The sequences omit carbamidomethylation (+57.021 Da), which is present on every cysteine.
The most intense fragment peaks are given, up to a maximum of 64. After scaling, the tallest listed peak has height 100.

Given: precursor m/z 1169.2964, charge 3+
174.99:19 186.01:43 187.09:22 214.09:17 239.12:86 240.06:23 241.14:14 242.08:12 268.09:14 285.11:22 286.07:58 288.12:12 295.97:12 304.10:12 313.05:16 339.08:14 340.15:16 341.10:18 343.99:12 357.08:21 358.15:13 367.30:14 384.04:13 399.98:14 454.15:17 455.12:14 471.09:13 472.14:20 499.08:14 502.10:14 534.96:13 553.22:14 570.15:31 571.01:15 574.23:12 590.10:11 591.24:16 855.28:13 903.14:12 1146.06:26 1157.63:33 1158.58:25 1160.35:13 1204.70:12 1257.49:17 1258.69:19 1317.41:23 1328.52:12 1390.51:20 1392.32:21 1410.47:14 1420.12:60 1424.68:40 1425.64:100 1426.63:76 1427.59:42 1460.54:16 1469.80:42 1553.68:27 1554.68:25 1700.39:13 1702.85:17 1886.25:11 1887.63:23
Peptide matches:
* ADVANVVGFIDDQQFGEFKPAVGTTALVN(+0.98)VVKR | possible
* ADVANVVGFIDDQQFGEFKPAVGTTALVNVVKR as its M+1 isotope | unlikely
* ADVANVVGFIDDQ(+0.98)QFGEFKPAVGTTALVNVVKR | unlikely
* ADVANVVGFIDDQQ(+0.98)FGEFKPAVGTTALVNVVKR | unlikely
Protein match: Uncharacterized protein ORF123 (ORF123, F1D1E6); Protein positions: 47-79
Interpreted peaks for the leading candidate: {"y1": 174.99, "y12": 1257.49, "y13": 1328.52, "y14": 1425.64, "y15": 1553.68, "y24++": 1317.41, "y25++": 1390.51, "b3": 286.07, "b4": 357.08, "b5": 471.09, "b6": 570.15, "b17++": 903.14, "y2-H2O": 285.11, "b3-H2O": 268.09, "b4-H2O": 339.08, "b5-NH3": 454.15, "b6-NH3": 553.22, "b9-H2O": 855.28, "b6 M+1": 571.01, "y14 M+1": 1426.63, "y15 M+1": 1554.68}

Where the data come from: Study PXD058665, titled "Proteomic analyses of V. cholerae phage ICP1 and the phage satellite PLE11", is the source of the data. Organisms in this study: Vibrio cholerae O1 biovar El Tor str. N16961 and Vibrio phage ICP1_2006_E. Recorded for this sample: strain: ICP1_2006_Dha_E deltaCRISPR deltacas2-3; material: purified ICP1 virions; genotype: PLE-negative host; treatment: infection with ICP1_2006_Dha_E deltaCRISPR deltacas2-3 at MOI 2.5. Digested with trypsin. Tandem mass spectra were obtained on Orbitrap Fusion Lumos by means of HCD fragmentation. Fragment tolerance: 0.5 m/z.